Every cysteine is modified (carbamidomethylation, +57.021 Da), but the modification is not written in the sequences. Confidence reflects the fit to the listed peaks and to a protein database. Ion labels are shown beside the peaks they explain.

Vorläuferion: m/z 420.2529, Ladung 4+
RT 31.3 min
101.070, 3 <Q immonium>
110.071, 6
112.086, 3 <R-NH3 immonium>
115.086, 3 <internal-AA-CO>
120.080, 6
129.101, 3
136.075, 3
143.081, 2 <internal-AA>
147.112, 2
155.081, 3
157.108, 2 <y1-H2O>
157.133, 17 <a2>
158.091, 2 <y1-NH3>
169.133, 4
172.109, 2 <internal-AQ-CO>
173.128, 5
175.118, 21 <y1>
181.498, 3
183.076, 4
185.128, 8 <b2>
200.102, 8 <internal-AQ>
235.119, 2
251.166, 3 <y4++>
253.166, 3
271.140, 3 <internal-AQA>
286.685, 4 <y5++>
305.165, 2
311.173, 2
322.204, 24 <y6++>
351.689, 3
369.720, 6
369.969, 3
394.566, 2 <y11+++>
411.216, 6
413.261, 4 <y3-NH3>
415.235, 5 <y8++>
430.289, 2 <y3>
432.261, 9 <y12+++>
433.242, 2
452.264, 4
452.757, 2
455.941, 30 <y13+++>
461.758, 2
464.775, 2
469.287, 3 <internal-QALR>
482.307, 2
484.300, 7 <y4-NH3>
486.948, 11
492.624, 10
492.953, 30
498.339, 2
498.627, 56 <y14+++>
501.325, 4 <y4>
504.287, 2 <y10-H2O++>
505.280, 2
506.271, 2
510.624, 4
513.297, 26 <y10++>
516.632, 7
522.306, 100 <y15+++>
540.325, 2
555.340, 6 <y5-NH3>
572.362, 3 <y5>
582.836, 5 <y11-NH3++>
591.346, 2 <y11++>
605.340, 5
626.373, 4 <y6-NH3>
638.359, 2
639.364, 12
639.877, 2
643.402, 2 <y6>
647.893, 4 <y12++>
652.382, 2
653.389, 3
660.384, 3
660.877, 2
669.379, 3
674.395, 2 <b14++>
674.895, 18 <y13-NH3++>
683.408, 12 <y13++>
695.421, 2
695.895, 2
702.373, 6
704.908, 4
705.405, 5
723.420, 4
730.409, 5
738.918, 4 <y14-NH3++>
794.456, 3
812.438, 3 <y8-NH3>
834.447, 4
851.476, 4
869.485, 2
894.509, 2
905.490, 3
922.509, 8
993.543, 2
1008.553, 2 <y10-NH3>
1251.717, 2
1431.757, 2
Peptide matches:
1) IAQALRPVGEAAAVRR | 99%
Elemental formula: C72H128N26O20; Calculated monoisotopic mass: 1676.9798 Da; Precursor error: +1.6 ppm; Share of listed intensity explained: 63%; Organism: Toxoplasma gondii; Order not shown by the fragments: P7-V8, G9-E10

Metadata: Origin (species): Toxoplasma gondii ME49. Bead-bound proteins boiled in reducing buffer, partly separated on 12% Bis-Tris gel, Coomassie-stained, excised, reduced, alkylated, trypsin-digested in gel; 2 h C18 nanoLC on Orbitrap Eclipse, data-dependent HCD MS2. Recorded for this sample: strain: ME49; extract: in-gel tryptic digest. Protein cleavage by trypsin. The spectra were recorded on Orbitrap Eclipse.